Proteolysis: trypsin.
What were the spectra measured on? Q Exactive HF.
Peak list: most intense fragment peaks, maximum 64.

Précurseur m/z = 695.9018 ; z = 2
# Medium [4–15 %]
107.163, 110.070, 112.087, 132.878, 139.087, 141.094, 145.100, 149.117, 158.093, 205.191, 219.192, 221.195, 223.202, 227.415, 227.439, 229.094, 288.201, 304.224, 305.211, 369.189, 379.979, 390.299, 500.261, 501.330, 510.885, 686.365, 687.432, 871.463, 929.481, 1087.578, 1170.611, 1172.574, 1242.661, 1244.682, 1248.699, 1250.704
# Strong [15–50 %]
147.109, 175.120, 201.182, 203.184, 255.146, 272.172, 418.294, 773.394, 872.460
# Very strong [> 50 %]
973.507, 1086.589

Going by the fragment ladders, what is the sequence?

Neutral precursor mass: 1389.789 Da, from m/z 695.9018 at charge 2+.

y ladder (C-terminus first), start = water + proton (19.018):
y1 175.120: +156.102 = R
y2 272.172: +97.052 = P
y4 500.261: +228.089 = a mass that would fit M + P, or N + N
y6 686.365: +186.104 = a mass that would fit S + V
y7 773.394: +87.029 = S
y8 872.460: +99.066 = V
y9 973.507: +101.047 = T
The last y ion falls 417.29 short of MH+, which corresponds to L/I with the terminal +304.21

Together the steps give (itraq8)-LTVS<gap 186.104><gap 228.089>PR, with each open stretch written as its mass. Any L could be I.

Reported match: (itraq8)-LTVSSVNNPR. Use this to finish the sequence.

- SV: calculated 186.100, observed 186.104
- NN: calculated 228.086, observed 228.089
Its calculated mass is 1389.788 Da, and the precursor gives 1389.789.

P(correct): 99%
Peak assignments: 112.087 = Imm-R-NH3; 158.093 = y1-NH3; 175.120 = y1; 229.094 = int NN; 255.146 = y2-NH3; 272.172 = y2; 369.189 = y3-NH3; 390.299 = a1; 418.294 = b1; 500.261 = y4; 501.330 = b2-H2O; 686.365 = y6; 687.432 = b4-H2O; 773.394 = y7; 872.460 = y8; 973.507 = y9